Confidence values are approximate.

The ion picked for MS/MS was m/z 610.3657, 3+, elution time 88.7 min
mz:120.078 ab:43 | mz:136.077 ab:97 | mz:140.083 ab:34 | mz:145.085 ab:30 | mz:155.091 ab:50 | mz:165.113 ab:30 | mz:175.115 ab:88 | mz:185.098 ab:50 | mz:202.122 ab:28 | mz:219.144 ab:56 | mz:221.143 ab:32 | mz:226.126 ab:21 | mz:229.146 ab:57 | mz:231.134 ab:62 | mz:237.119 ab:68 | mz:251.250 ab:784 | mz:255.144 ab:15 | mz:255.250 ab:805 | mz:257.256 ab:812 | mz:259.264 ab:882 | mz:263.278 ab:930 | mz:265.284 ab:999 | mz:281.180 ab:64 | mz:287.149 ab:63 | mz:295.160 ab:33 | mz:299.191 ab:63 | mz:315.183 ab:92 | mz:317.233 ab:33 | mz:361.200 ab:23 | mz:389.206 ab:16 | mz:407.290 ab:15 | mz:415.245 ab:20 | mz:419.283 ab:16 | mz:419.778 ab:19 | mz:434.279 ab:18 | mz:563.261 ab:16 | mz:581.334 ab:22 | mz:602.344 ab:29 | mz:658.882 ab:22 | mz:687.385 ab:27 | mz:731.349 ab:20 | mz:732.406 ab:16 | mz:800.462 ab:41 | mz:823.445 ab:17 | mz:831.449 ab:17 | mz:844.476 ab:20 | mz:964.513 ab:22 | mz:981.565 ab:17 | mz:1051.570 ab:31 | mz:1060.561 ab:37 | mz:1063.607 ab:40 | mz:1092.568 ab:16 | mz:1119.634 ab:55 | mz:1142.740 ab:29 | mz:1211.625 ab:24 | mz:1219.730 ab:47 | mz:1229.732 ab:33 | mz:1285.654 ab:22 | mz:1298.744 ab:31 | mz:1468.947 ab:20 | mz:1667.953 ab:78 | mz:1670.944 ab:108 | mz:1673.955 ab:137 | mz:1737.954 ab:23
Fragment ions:
| m/z | ion |
|---|---|
| 687.385 | y6+ |
| 800.462 | y7+ |
| 1092.568 | y9+ |
| 1229.732 | b5+ |
| 658.882 | b6++ |
| 255.144 | y2-NH3+ |
| 1298.744 | b6-H2O+ |
| 136.077 | Imm-Y |
Candidate: [+304.2071]-K[+304.2071]EYLSSLQPR
Match probability: 90%
Modified residues: a TMTpro tag on the N-terminus and a TMTpro tag on K1; Chemical formula: C70[13C]14H139N17[15N]4O23; Calculated mass: 1828.0704 Da; Precursor error: +2.7 ppm

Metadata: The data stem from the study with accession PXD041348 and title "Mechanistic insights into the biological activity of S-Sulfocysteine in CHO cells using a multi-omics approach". This one is from Cricetulus griseus. Sample conditions: run type: fraction series; strain: CHO-K1 GS; material: cells; extract: tryptic peptides, high pH reversed-phase fraction; fraction: fraction 4. The proteins had been digested by trypsin. MS instrument: timsTOF Pro.